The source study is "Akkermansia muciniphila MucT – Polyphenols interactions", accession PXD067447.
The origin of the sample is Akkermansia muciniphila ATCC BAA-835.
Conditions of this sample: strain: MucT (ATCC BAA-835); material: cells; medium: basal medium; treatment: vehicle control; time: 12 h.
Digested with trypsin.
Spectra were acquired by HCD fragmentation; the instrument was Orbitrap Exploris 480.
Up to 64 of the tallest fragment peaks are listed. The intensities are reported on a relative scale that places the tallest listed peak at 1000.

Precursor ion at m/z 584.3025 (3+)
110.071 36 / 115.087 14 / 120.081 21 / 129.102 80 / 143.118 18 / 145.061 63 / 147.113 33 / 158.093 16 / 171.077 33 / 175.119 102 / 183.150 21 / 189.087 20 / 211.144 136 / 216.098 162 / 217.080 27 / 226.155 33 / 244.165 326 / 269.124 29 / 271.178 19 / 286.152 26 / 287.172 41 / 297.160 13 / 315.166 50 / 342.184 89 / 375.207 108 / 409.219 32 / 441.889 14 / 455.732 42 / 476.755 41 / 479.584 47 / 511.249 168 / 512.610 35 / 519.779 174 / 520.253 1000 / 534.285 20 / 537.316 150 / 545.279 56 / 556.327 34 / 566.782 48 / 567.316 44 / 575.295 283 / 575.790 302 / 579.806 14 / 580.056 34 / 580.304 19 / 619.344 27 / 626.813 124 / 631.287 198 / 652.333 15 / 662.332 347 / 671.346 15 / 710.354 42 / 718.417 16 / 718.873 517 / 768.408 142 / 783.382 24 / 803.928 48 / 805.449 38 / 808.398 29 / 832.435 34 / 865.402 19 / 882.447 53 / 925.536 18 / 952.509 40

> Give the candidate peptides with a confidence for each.
  SGAVLAYHGGRDYTKR (99%)

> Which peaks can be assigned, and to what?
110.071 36 imm(H) / 115.087 14 ? / 120.081 21 ? / 129.102 80 ? / 143.118 18 ? / 145.061 63 b2 / 147.113 33 ? / 158.093 16 y1-NH3 / 171.077 33 ? / 175.119 102 y1 / 183.150 21 ? / 189.087 20 ? / 211.144 136 ? / 216.098 162 b3 / 217.080 27 ? / 226.155 33 ? / 244.165 326 ? / 269.124 29 ? / 271.178 19 ? / 286.152 26 ? / 287.172 41 a4 / 297.160 13 ? / 315.166 50 b4 / 342.184 89 ? / 375.207 108 ? / 409.219 32 ? / 441.889 14 ? / 455.732 42 ? / 476.755 41 y8(2+) / 479.584 47 ? / 511.249 168 ? / 512.610 35 y13(3+) / 519.779 174 ? / 520.253 1000 ? / 534.285 20 ? / 537.316 150 ? / 545.279 56 y9(2+) / 556.327 34 ? / 566.782 48 ? / 567.316 44 ? / 575.295 283 ? / 575.790 302 ? / 579.806 14 ? / 580.056 34 ? / 580.304 19 ? / 619.344 27 ? / 626.813 124 y10(2+) / 631.287 198 ? / 652.333 15 ? / 662.332 347 y11(2+) / 671.346 15 ? / 710.354 42 y12-NH3(2+) / 718.417 16 ? / 718.873 517 y12(2+) / 768.408 142 y13(2+) / 783.382 24 ? / 803.928 48 y14(2+) / 805.449 38 ? / 808.398 29 ? / 832.435 34 y15(2+) / 865.402 19 ? / 882.447 53 ? / 925.536 18 ? / 952.509 40 ?